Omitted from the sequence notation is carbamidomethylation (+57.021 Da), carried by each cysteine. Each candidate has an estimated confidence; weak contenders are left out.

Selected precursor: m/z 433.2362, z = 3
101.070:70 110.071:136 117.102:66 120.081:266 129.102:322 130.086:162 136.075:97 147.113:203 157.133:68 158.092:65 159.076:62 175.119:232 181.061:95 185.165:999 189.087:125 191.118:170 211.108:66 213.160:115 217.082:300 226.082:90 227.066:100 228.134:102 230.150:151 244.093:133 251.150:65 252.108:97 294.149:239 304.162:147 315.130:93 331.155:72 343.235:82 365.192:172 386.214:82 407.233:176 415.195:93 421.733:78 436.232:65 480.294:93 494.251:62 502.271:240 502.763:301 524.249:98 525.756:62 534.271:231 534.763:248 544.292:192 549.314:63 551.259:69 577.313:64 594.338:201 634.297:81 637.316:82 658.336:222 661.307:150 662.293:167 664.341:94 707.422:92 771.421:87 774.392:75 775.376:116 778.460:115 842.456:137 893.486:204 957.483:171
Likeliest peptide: LVQDALNHLM(ox)K (confident, 99%)
Elemental formula: C56H96N16O17S
Calculated mass: 1296.6860 Da
Share of listed intensity explained: 55%
Cleavages seen: 9 of 10
Protein: ABC transporter B member 28 (KIW84_013051, A0A9D5GX69)
Location: 650-660
Protein's organism: Pisum sativum
Measured neutral mass: 1296.687 Da
Order not fixed by the main ion series: L1-V2
Matched peaks: {"147.113": "y1", "294.149": "y2", "407.233": "y3", "544.292": "y4", "658.336": "y5", "771.421": "y6", "386.214": "y6++", "842.456": "y7", "421.733": "y7++", "957.483": "y8", "213.160": "b2", "129.102": "y1-H2O", "130.086": "y1-NH3", "230.150": "y2-CH4SO", "343.235": "y3-CH4SO", "480.294": "y4-CH4SO", "594.338": "y5-CH4SO", "707.422": "y6-CH4SO", "778.460": "y7-CH4SO", "893.486": "y8-CH4SO", "534.271": "y9-H2O++", "534.763": "y9-NH3++", "185.165": "a2", "315.130": "QDA internal", "365.192": "LNH internal", "436.232": "ALNH internal", "101.070": "Q immonium", "110.071": "H immonium"}

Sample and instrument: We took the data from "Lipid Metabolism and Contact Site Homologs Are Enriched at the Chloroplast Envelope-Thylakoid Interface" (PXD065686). The sample originates from Lathyrus oleraceus. Peptides were generated by digestion with trypsin. The mass spectrometer was Orbitrap Eclipse.